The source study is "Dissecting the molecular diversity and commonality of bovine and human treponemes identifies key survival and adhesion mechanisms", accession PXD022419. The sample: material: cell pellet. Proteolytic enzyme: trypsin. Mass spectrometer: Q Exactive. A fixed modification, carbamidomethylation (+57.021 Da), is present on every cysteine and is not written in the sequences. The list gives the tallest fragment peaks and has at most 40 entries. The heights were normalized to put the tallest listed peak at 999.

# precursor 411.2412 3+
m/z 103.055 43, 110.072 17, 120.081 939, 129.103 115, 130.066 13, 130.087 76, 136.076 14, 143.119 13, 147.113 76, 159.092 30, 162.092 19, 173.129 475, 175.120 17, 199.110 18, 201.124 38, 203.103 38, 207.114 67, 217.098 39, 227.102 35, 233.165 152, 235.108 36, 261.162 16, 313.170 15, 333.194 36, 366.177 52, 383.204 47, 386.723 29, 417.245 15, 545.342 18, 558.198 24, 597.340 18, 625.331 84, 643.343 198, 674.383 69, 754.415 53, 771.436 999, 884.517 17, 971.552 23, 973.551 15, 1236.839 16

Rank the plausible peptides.
* LFSLPERLEK, probability 99%

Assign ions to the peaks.
ion	m/z
immonium F	120.081
y1-H2O	129.103
y2-NH3²⁺	130.066
y1-NH3	130.087
y1	147.113
int. SL-CO	173.129
int. PE-CO	199.110
int. SL	201.124
int. FS-CO	207.114
int. FS-H2O	217.098
int. PE	227.102
a2	233.165
int. FS	235.108
b2	261.162
int. PER	383.204
y4	545.342
int. PERLE	625.331
y5	674.383
y6-NH3	754.415
y6	771.436
y7	884.517
y8	971.552

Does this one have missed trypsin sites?
n = 1; after R7.

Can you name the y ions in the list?
y1, y4, y5, y6, y7 and y8.

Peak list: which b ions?
b2.

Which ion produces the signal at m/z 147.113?
You are looking at y1 at m/z 147.113, which corresponds to the last residue (K), charge 1+.